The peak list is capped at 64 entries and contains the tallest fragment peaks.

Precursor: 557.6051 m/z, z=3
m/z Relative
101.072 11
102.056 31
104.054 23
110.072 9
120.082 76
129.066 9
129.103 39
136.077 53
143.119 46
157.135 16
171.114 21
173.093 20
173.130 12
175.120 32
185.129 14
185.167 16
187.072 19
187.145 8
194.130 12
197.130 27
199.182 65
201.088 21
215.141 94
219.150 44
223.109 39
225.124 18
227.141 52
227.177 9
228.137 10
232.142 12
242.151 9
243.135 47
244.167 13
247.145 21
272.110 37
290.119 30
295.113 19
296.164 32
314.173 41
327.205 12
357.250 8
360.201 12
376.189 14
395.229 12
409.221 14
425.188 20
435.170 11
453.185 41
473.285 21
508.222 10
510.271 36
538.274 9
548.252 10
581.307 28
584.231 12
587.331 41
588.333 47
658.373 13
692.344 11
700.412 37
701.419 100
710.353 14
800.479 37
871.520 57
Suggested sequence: FVELQGTGEEATFSR
Confidence: 0.99
PTMs: none | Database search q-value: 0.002 | Organism: Bacillus subtilis
Ion assignments:
101.072  imm. Q
102.056  imm. E
120.082  imm. F
175.120  y1
219.150  a2
247.145  b2
376.189  b3
409.221  y3
510.271  y4
581.307  y5
692.344  y6-H2O
710.353  y6

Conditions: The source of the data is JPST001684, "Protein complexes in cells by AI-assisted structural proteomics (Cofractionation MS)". The material is from Bacillus subtilis subsp. subtilis str. 168. The sample: strain: 168. Proteins were subjected to digestion with trypsin. Analysis was carried out on Q Exactive.